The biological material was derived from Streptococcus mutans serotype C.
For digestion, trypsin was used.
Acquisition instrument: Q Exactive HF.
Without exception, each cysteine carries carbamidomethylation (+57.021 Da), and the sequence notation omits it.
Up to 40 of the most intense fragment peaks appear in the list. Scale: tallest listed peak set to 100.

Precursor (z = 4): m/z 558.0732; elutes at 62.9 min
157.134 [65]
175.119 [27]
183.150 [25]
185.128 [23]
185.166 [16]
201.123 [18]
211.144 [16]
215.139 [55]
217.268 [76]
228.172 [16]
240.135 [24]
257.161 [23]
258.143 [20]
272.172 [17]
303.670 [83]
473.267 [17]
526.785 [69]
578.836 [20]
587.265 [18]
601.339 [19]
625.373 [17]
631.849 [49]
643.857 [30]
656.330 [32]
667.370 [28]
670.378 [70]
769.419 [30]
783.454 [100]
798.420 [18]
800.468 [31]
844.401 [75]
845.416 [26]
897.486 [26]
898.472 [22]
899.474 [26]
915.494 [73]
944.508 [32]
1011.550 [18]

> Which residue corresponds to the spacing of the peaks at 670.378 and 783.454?
They sit 113.076 apart, and that matches leucine or isoleucine (L/I) (residue mass 113.084).

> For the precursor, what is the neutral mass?
Computed: 2228.264 Da. Method: (m/z − 1.00728) × 4.

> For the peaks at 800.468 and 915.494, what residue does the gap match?
Gap: 115.026 | Match: asparagine (N) with deamidation | Residue mass: 115.027

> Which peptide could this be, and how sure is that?
KVEELALLAPLHN(+0.98)KANAAGIR
Match confidence: 98%

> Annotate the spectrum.
175.119: y1; 211.144: b2-NH3; 228.172: b2; 526.785: y10++; 601.339: y6; 631.849: y12++; 667.370: y13++; 670.378: b6; 783.454: b7; 800.468: y8; 898.472: y9-NH3; 915.494: y9

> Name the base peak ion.
It is b7 at m/z 783.454: the first 7 residues (KVEELAL), charge 1+.

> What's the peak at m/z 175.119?
The ion y1 gives the peak at m/z 175.119; it corresponds to the last residue (R), charge 1+.

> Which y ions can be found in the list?
y1, y6, y8, y9, y10, y12 and y13.

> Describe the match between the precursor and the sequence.
Referenced to the computed m/z of 558.0733, the error is -0.2 ppm.